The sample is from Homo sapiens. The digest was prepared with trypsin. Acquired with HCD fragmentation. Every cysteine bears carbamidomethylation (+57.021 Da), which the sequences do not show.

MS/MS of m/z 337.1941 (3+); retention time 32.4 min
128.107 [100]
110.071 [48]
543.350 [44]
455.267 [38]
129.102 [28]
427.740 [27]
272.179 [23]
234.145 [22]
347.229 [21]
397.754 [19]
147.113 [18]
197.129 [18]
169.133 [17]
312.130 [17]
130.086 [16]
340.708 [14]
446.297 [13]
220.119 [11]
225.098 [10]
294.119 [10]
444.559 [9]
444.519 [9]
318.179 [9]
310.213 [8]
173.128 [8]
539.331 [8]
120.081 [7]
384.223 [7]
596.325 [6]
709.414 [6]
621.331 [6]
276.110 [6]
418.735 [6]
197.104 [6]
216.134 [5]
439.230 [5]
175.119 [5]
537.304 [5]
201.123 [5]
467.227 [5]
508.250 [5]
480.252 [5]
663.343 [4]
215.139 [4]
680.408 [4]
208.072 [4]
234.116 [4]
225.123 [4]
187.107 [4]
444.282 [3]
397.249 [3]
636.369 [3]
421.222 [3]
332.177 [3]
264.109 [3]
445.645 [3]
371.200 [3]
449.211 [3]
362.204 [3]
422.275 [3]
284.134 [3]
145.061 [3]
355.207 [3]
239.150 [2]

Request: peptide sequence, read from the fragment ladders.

The neutral mass is 1008.560 Da for the 3+ precursor at m/z 337.1941.

We read the y series from the C-terminus, starting from water plus a proton (19.018):
y1 147.113: +128.095 = K
y2 234.145: +87.032 = S
y3 347.229: +113.084 = L/I
y4 446.297: +99.068 = V
y5 543.350: +97.053 = P
y6 680.408: +137.058 = H
The gap from the last y ion to the whole peptide (MH+) is 329.16, which corresponds to an unassigned stretch

b ladder, read from the N-terminal end, beginning with a proton (1.007):
b? 467.227: +466.220 = an unassigned stretch
b? 663.343: +196.116 = a gap that may be P + V (this step gives no order)
Final b -> MH+ less water: 328.21 = an unassigned stretch

What the steps support is {329.16}HPVLSK; they leave the rest open. Leu and Ile weigh the same, so both are written L.

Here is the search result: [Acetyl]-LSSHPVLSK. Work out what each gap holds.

[Acetyl]-LSS weighs 329.159, for the gap of 329.16.
Total: 1008.560 Da calculated, 1008.560 Da from the precursor.

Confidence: secure
Explained peaks: 110.071 is H immonium, 128.107 is a1, 129.102 is y1-18, 130.086 is y1-17, 147.113 is y1, 169.133 is PV-28 internal, 173.128 is LS-28 internal, 197.104 is SH-28 internal, 197.129 is PV internal, 201.123 is LS internal, 215.139 is a2, 216.134 is y2-18, 225.098 is SH internal, 225.123 is b2-18, 234.116 is b4^2, 234.145 is y2, 272.179 is y5^2, 294.119 is SSH-18 internal, 310.213 is PVL internal, 312.130 is SSH internal, 332.177 is b6^2, 340.708 is y6^2, 347.229 is y3, 384.223 is y7^2, 418.735 is y8-18^2, 421.222 is SHPV internal, 427.740 is y8^2, 439.230 is a4, 446.297 is y4, 449.211 is b4-18, 467.227 is b4, 543.350 is y5, 663.343 is b6, 680.408 is y6